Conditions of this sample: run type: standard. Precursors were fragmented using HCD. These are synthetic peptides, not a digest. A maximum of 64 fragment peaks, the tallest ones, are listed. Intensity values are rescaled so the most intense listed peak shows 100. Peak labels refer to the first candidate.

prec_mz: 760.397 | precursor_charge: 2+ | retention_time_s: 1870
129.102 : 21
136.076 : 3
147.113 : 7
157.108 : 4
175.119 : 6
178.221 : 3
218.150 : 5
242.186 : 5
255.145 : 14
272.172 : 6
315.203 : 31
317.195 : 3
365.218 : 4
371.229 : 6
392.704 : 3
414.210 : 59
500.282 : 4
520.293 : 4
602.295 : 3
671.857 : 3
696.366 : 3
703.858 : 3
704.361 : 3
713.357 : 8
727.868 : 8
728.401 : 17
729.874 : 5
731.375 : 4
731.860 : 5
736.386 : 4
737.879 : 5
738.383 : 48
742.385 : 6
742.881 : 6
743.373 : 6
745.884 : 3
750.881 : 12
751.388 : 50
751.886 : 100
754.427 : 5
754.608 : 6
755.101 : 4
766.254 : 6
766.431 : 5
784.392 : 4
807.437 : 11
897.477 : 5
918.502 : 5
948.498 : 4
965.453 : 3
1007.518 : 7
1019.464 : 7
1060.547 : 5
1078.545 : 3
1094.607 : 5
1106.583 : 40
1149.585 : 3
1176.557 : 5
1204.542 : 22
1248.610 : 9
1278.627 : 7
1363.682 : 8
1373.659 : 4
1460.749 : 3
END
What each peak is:
| m/z | ion |
|---|---|
| 136.076 | imm Y |
| 157.108 | y1-H2O+ |
| 175.119 | y1+ |
| 255.145 | y2-NH3+ |
| 272.172 | y2+ |
| 392.704 | b8++ |
| 414.210 | b4+ |
| 602.295 | y11-H2O++ |
| 713.357 | b7+ |
| 751.388 | precursor-H2O++ |
| 751.886 | precursor-NH3++ |
| 784.392 | b8+ |
| 807.437 | y7+ |
| 897.477 | b9+ |
| 1007.518 | y9+ |
| 1060.547 | b10+ |
| 1106.583 | y10+ |
| 1248.610 | b12+ |
| 1363.682 | y13+ |
Top candidate: RAADVAEALYSTPR - firm
Modifications: none; Elemental formula: C65H106N20O22; Calculated mass: 1518.7791 Da; Intensity explained: 51%; Neutral mass: 1518.779 Da; Stretches of unproven order: A2-D4, A6-E7, S11-T12